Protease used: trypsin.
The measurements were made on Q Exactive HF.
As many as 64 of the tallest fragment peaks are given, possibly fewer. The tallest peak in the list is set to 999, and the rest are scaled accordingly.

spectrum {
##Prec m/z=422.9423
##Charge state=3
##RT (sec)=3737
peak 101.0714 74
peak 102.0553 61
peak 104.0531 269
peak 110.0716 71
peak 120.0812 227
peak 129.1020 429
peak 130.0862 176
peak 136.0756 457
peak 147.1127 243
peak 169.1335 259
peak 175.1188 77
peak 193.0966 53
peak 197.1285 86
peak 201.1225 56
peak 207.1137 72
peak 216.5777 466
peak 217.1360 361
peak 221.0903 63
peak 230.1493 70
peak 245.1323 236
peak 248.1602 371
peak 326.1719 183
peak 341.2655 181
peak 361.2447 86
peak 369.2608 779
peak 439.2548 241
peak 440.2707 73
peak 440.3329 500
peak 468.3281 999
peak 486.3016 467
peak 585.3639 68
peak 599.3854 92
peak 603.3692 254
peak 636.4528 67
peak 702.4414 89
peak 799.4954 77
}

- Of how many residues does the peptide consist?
  Its length is 11 residues.

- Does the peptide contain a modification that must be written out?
  None.

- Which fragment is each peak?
  y1 147.1127 | y2 248.1602 | y3 361.2447 | y5 603.3692 | y6 702.4414 | y7 799.4954 | b3 369.2608 | b4 468.3281 | y1-H2O 129.1020 | y1-NH3 130.0862 | y2-H2O 230.1493 | y5-H2O 585.3639 | a3 341.2655 | a4 440.3329 | internal VP-CO 169.1335 | internal VP 197.1285 | internal PVE 326.1719 | internal PVEL 439.2548 | immonium E 102.0553

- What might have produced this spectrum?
  RIVVPVELITK
Confidence: 0.99
Runners-up: none close

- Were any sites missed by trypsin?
  Missed cleavage count: 1; located after R1.

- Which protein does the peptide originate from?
  Sugar ABC transporter substrate-binding protein (IGS65_008810, A0AAX1K1Y3), residues 298 to 308.

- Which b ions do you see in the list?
  b3 and b4.